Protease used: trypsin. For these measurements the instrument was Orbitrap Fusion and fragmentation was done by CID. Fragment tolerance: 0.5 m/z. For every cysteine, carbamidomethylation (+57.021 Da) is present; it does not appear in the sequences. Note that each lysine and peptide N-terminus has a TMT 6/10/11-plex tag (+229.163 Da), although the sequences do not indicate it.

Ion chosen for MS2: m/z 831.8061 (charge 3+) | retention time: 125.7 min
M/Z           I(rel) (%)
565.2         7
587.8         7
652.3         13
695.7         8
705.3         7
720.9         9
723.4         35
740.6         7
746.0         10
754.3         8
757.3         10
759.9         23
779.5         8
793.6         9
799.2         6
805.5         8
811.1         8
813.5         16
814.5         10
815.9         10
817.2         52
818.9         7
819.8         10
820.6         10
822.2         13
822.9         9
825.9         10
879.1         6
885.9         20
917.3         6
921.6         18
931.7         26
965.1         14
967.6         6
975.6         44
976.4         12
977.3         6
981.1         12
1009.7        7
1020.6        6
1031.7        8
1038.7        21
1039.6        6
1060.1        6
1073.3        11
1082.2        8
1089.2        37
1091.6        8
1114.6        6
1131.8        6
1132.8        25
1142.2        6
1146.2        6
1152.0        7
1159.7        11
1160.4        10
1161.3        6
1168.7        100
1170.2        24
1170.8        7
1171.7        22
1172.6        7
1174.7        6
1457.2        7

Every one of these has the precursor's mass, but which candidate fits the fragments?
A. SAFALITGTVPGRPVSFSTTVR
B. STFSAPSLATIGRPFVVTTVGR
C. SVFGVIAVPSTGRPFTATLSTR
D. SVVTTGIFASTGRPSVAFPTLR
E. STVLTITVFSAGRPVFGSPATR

It is B, STFSAPSLATIGRPFVVTTVGR. b and y ion matches: 7 for A, 20 for B, 6 for C, 4 for D and 6 for E.

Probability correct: 0.99
Peak identities:
| m/z | ion |
|---|---|
| 565.2 | b3 |
| 652.3 | b4 |
| 705.3 | b5-H2O |
| 723.4 | b5 |
| 759.9 | b13++ |
| 825.9 | prec-H2O+++ |
| 885.9 | y17++ |
| 921.6 | y18++ |
| 931.7 | b16++ |
| 965.1 | y19++ |
| 975.6 | y9 |
| 976.4 | y9 M+1 |
| 981.1 | b17++ |
| 1020.6 | b8 |
| 1031.7 | b18++ |
| 1038.7 | y20++ |
| 1073.3 | b19-H2O++ |
| 1082.2 | b19++ |
| 1089.2 | y21++ |
| 1091.6 | b9 |
| 1114.6 | y10-NH3 |
| 1160.4 | b21++ |
| 1174.7 | b10-H2O |